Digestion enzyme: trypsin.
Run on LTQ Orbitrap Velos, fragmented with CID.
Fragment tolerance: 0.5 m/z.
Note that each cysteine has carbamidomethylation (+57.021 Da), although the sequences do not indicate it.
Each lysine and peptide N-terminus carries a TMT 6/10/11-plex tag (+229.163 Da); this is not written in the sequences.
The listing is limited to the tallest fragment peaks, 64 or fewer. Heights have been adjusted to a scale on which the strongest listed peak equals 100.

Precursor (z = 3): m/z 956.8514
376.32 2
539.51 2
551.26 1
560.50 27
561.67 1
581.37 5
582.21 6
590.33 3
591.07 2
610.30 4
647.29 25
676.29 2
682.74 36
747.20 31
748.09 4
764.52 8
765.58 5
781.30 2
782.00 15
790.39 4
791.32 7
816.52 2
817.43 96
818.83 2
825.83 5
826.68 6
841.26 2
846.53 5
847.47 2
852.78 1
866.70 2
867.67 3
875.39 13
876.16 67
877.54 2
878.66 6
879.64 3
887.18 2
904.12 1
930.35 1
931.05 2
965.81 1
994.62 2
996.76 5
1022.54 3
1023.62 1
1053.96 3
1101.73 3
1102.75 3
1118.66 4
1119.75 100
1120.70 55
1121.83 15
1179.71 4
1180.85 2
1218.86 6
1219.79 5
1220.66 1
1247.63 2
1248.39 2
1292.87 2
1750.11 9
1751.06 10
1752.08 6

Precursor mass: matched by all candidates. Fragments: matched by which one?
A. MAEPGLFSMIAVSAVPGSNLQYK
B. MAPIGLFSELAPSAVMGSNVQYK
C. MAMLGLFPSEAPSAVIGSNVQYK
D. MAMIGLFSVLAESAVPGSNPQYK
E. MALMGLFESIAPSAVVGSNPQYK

(D)

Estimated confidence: near certain
Fragment assignments: 376.32 = y1; 539.51 = y2; 560.50 = y8++; 647.29 = b10++; 682.74 = b11++; 747.20 = b12++; 764.52 = y4; 765.58 = y4 M+1; 817.43 = b14-H2O++; 846.53 = b6; 847.47 = b6 M+1; 875.39 = b15++; 878.66 = y5; 879.64 = y5 M+1; 1022.54 = y7; 1023.62 = y7 M+1; 1119.75 = y8; 1120.70 = y8 M+1; 1179.71 = b9; 1180.85 = b9 M+1; 1218.86 = y9; 1219.79 = y9 M+1; 1292.87 = b10; 1750.11 = b15; 1751.06 = b15 M+1